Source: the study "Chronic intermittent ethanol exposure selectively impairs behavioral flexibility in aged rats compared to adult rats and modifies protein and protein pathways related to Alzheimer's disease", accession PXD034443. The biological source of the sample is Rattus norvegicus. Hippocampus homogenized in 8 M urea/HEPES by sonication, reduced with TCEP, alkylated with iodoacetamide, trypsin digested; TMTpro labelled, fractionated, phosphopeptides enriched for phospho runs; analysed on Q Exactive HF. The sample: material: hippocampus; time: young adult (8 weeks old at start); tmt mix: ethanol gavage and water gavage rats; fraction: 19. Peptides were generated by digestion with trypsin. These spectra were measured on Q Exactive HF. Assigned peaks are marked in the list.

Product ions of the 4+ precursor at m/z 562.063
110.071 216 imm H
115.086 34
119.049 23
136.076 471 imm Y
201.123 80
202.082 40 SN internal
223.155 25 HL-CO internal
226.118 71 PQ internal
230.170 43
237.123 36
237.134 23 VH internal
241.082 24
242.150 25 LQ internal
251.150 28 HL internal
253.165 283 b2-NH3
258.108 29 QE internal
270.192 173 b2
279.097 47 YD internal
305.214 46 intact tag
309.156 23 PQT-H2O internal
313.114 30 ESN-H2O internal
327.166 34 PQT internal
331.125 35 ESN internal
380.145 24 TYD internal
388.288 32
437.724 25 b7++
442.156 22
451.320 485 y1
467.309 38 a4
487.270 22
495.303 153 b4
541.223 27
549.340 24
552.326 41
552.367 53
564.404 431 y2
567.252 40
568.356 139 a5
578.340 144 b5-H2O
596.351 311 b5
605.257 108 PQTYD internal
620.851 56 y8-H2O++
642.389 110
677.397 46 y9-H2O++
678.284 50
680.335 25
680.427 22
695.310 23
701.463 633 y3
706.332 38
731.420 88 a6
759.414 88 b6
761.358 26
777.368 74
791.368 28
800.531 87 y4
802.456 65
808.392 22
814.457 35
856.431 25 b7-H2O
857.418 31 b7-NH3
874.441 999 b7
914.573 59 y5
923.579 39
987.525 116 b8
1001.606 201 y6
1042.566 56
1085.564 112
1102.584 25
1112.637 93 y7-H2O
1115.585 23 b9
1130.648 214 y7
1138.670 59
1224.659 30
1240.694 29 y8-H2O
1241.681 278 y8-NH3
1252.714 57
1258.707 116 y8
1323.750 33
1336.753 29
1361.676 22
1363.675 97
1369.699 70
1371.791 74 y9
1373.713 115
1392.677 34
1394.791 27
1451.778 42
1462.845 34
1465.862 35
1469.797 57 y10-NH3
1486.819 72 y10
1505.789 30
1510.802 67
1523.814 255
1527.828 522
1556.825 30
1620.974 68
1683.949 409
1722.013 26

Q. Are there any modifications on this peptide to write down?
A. Yes. Modification entry: a TMTpro tag on K16.

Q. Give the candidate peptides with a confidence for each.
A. LRPQTYDLQESNVHLK[TMTpro], 0.99

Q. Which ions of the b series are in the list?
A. b2, b4, b5, b6, b7, b8 and b9.